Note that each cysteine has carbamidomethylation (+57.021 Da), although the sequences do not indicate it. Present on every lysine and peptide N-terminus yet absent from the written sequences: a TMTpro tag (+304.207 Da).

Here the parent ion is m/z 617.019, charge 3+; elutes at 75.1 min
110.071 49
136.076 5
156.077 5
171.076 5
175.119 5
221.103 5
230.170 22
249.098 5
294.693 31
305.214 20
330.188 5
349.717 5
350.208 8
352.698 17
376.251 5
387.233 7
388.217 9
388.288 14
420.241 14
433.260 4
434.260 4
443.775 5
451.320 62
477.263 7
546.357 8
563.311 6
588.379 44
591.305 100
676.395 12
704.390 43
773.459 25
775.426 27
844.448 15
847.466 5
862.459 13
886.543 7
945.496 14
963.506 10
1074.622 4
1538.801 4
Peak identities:
451.320  y1 +K
588.379  y2 +H
294.693  y2^2
773.459  y4 +GQ
387.233  y4^2
886.543  y5 +L
443.775  y5^2
1074.622  y7 +ST
420.241  b1 +D
477.263  b2 +G
591.305  b3 +N
704.390  b4 +L
775.426  b5 +A
862.459  b6 +S
963.506  b7 +T
350.208  y3-NH3^2
844.448  b6-H2O
945.496  b7-H2O
563.311  a3
676.395  a4
110.071  immonium H
305.214  cleaved tag
Call: DGNLASTLGQHK
Confidence: confident
Modified residues: only the fixed ones; Chemical formula: C67[13C]14H135N19[15N]4O25; Monoisotopic mass: 1848.0351 Da; Intensity explained: 80%; Precursor neutral mass: 1848.035 Da

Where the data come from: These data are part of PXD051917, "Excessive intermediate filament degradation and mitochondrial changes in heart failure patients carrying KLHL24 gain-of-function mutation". The sample was sourced from Homo sapiens. The protein sample was treated with trypsin for digestion. Spectra from Orbitrap Exploris 480, fragmentation method HCD.